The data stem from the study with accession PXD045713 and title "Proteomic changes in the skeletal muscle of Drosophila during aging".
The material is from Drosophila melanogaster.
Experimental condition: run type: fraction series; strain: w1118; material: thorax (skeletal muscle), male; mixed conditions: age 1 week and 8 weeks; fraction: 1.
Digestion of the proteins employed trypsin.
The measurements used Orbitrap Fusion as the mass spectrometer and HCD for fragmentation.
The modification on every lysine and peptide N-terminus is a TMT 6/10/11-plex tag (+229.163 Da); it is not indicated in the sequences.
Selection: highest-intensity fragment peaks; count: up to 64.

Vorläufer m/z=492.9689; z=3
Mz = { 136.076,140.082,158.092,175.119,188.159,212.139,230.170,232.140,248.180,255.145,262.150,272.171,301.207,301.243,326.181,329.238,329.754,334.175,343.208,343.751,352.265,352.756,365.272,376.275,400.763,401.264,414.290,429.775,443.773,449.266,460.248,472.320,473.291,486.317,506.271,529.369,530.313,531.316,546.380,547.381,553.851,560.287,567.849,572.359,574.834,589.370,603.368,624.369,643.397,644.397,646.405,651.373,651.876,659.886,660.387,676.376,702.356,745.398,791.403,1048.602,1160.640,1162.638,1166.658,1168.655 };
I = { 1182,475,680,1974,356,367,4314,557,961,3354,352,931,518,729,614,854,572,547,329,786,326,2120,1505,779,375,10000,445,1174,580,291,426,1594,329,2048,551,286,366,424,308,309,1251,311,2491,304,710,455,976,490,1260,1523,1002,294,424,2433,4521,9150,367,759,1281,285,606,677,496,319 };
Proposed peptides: {"VKDGIYAPR": "near certain, 99%"}
Modified residues: only the fixed ones
Mass error: -1.2 ppm
Bond coverage: 8 of 8
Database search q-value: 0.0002
Taxon: Drosophila melanogaster
Observed mass: 1475.885 Da
What each peak is: b3^2 at 401.264, y6 at 676.376, whole tag at 230.170, y2-NH3 at 255.145, b6^2 at 567.849, b5^2 at 486.317, y1 at 175.119, y7 at 791.403, KDGI internal at 643.397, imm Y at 136.076, b4^2 at 429.775, b7^2 at 603.368, y2 at 272.171, b1 at 329.238, b2^2 at 343.751, a1 at 301.243, y8^2 at 574.834, y1-NH3 at 158.092, y3-NH3 at 326.181, y4 at 506.271, GIY internal at 334.175, KDG internal at 530.313, y3 at 343.208, KD internal at 473.291